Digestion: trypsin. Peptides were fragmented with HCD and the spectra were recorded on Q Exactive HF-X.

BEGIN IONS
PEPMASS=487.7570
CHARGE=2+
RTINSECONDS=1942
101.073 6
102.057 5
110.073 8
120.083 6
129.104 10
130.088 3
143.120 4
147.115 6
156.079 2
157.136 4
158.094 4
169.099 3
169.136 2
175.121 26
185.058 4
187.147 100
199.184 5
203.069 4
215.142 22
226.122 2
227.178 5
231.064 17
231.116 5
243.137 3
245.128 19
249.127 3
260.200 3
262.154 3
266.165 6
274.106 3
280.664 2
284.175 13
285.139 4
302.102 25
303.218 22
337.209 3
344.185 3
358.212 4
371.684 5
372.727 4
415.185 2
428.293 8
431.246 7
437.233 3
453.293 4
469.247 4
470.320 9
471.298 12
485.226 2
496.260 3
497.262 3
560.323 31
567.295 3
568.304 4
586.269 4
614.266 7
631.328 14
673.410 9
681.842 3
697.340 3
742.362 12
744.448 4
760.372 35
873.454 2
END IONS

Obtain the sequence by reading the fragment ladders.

Precursor m/z = 487.7570, charge = 2+, neutral mass = 973.499 Da.

The y ladder begins at 19.018 (water plus a proton) and is read from the C-terminus:
y1 147.115: +128.097 = K
y2 284.175: +137.060 = H
y3 431.246: +147.071 = F
y5 631.328: +200.082 = perhaps A + E (order unknown)
y6 760.372: +129.044 = E
y7 873.454: +113.082 = L/I
MH+ exceeds the last y ion by 101.05, corresponding to T

b series, reading in from the N-terminus, initial value a proton (1.007):
b2 215.142: +214.135 = perhaps L/I + T (order unknown)
b3 344.185: +129.043 = E

These steps get as far as TLE<gap 200.082>FHK, leaving the gaps open. Read L as L or I.

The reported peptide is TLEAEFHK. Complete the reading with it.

200.082 = AE (calculated 200.080)
Total: 973.487 Da calculated, 973.499 Da from the precursor.

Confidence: very strong, 99%
Peak labels: {"a(2)+": 187.147, "y(6)+": 760.372, "b(2)+": 215.142, "y(5)+": 631.328, "y(2)+": 284.175, "y(6)-H2O+": 742.362, "y(1)-H2O+": 129.104, "H immonium": 110.073, "y(3)+": 431.246, "y(1)+": 147.115, "F immonium": 120.083, "y(2)-H2O+": 266.165, "E immonium": 102.057, "y(6)-H2O++": 371.684, "int FH": 285.139, "y(1)-NH3+": 130.088, "y(7)++": 437.233, "int LE": 243.137, "b(3)+": 344.185, "y(7)+": 873.454}